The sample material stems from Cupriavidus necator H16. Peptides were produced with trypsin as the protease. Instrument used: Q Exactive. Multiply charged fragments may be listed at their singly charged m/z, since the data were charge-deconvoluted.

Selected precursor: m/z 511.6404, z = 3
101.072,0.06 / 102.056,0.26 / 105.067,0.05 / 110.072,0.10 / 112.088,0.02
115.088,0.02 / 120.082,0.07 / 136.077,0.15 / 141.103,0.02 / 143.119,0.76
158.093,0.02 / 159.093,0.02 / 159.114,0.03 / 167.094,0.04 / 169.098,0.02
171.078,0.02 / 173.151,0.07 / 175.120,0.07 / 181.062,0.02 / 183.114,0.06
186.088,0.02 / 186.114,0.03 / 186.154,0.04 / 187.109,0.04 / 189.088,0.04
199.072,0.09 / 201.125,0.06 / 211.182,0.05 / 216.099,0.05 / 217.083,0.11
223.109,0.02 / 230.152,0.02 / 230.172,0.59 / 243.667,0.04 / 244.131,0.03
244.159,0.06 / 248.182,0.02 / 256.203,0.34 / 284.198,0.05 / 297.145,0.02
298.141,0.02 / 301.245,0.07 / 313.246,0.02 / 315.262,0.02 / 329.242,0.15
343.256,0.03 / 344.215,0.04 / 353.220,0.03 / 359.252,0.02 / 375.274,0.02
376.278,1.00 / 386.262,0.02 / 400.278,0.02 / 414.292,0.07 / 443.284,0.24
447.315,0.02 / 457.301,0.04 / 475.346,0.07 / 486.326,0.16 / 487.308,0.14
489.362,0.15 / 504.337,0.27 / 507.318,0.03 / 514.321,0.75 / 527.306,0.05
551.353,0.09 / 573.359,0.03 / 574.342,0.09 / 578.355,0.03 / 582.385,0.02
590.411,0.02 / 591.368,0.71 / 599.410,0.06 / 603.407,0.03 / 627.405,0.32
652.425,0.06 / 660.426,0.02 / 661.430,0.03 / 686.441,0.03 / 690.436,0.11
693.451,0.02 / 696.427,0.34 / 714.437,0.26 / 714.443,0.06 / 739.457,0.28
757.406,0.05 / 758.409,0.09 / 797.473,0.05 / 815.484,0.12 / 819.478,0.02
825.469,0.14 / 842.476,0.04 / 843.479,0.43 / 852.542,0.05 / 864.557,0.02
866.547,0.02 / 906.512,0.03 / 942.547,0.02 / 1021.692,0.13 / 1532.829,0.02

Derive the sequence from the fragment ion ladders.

The uncharged mass of the precursor at m/z 511.6404 (3+) is 1531.899 Da.

y ladder, read from the C-terminal end, beginning with water plus a proton (19.018):
y1 376.278: +357.260 = K(+229.16)
y2 504.337: +128.059 = Q
y3 591.368: +87.031 = S
y4 690.436: +99.068 = V
y5 819.478: +129.042 = E
y6 906.512: +87.034 = S
Delta (MH+ - last y): 626.39 = an unassigned stretch

b series, read from the N-terminus, beginning at a proton (1.007):
b1 329.242: +328.235 = V with the terminal +229.16
b2 443.284: +114.042 = N
b3 514.321: +71.037 = A
b4 627.405: +113.084 = L/I
b5 714.437: +87.032 = S
b6 843.479: +129.042 = E
b7 942.547: +99.068 = V
The last b ion falls 572.35 short of MH+ minus water, which corresponds to an unassigned stretch

Calculated mass 1531.898 Da; matched peptide (+229.16)-VNALSEVSQK(+229.16). Caveat: nothing in these steps tells L from I.

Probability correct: 99%
Peak assignments:
- 376.278: y_1
- 514.321: b_3
- 591.368: y_3
- 230.172: intact tag
- 843.479: b_6
- 696.427: b_5-H2O
- 627.405: b_4
- 504.337: y_2
- 714.437: b_5
- 102.056: Imm-E
- 443.284: b_2
- 486.326: a_3
- 329.242: b_1
- 487.308: y_2-NH3
- 825.469: b_6-H2O
- 815.484: a_6
- 690.436: y_4
- 217.083: SE internal
- 574.342: y_3-NH3
- 199.072: SE-H2O internal
- 301.245: a_1
- 201.125: LS internal
- 599.410: a_4
- 183.114: LS-H2O internal
- 101.072: Imm-Q
- 244.159: y_2-NH3++
- 216.099: SQ internal
- 187.109: VS internal
- 189.088: SE-CO internal
- 159.114: VS-CO internal
- 906.512: y_6
- 686.441: a_5
- 573.359: y_3-H2O
- 819.478: y_5
- 169.098: VS-H2O internal
- 359.252: y_1-NH3
- 186.088: NA internal
- 158.093: NA-CO internal
- 942.547: b_7